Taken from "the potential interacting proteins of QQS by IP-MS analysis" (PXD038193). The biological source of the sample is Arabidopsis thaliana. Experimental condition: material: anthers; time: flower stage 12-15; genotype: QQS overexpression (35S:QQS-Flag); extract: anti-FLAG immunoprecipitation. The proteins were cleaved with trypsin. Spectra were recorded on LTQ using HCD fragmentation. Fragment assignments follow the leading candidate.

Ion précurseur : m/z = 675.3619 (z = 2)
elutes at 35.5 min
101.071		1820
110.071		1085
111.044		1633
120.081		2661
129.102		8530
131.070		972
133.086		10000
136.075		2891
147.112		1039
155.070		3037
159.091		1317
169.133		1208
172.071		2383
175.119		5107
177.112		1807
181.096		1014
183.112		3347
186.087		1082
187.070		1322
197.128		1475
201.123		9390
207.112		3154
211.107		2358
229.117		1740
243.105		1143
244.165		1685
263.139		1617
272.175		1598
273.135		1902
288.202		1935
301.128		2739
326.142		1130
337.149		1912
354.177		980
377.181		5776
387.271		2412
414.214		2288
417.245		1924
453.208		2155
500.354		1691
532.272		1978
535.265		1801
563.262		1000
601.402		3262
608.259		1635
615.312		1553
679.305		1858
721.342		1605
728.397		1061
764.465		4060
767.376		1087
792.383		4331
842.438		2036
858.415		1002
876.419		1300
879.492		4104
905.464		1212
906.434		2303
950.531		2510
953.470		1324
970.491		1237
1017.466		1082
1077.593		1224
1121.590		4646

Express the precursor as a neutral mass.
Result 1348.709 Da; calc: (m/z − 1.00728) × 2.

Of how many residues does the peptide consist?
12 residues.

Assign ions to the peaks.
201.123 -> a2+; 175.119 -> y1+; 1121.590 -> y10+; 879.492 -> y7+; 764.465 -> y6+; 601.402 -> y5+; 136.075 -> imm. Y; 950.531 -> y8+; 387.271 -> y3+; 211.107 -> b2-H2O+; 453.208 -> b5-H2O+; 288.202 -> y2+; 229.117 -> b2+; 500.354 -> y4+

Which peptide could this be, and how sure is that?
EVGNADYTIVLR (fairly high)
Probable co-eluting peptide: SFKPNNSTIQNLM[Oxidation]DIER/3 at m/z 675.00, with 417.245 -> y3+; 532.272 -> y4+; 679.305 -> y5+; 876.419 -> b8+; 906.434 -> y7+